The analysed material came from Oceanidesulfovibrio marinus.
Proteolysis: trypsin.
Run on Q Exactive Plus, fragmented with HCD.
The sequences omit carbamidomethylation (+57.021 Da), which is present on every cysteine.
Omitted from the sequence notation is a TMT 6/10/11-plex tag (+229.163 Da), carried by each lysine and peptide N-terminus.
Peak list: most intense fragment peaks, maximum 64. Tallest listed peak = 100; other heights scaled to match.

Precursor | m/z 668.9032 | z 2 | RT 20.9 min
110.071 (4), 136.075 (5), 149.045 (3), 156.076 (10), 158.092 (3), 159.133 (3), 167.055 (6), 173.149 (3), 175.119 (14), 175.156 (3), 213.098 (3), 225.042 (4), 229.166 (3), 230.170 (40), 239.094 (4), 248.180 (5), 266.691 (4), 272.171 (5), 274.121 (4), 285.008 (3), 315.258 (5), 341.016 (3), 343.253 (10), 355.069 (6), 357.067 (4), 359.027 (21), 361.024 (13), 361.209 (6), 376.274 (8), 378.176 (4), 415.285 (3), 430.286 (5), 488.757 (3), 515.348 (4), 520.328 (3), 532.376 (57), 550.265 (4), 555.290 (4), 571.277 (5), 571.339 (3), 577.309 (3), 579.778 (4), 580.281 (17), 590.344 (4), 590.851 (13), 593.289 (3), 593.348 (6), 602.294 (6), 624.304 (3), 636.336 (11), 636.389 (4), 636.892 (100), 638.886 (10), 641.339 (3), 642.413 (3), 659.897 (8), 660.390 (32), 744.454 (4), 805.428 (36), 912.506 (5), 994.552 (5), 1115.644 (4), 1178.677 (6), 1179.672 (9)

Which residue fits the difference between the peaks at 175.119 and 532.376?
Between the peaks lies a gap of 357.257, matching lysine (K) with a TMT 6/10/11-plex tag, for which the residue mass is 357.258.

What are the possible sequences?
{"LSYPDKR": "95%"}

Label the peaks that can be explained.
532.38 is y_2 | 230.17 is whole tag | 805.43 is b_5 | 660.39 is parent-NH3 2+ | 175.12 is y_1 | 343.25 is b_1 | 659.90 is parent-H2O 2+ | 593.35 is b_3 | 315.26 is a_1 | 994.55 is y_6 | 136.08 is immonium Y | 430.29 is b_2 | 515.35 is y_2-NH3 | 744.45 is y_4 | 158.09 is y_1-NH3

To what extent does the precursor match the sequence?
Compared with the calculated m/z (668.9031), the error amounts to +0.2 ppm.